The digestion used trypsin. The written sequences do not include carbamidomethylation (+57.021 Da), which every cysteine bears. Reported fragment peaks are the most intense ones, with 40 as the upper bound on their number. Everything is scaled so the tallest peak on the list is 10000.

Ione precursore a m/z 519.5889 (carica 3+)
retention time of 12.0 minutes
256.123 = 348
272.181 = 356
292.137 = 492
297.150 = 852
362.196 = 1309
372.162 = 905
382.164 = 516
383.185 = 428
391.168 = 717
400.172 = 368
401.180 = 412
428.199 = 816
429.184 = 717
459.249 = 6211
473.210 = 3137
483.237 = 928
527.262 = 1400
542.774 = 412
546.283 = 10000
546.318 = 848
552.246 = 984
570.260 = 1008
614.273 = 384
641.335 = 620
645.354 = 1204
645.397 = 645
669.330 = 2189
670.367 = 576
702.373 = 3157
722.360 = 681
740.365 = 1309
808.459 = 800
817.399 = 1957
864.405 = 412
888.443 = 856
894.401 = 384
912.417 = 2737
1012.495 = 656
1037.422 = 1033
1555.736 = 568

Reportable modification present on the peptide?
The answer is no.

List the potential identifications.
* YAHTPVADGVSPSAGK (prob. 0.99)

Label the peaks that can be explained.
362.196 = y4, 372.162 = b3, 428.199 = b8 2+, 459.249 = y5, 473.210 = b4, 542.774 = y12 2+, 546.283 = y6, 552.246 = b5-H2O, 570.260 = b5, 641.335 = a6, 645.354 = y7, 669.330 = b6, 702.373 = y8, 722.360 = b7-H2O, 740.365 = b7, 817.399 = y9, 888.443 = y10, 894.401 = b9-H2O, 912.417 = b9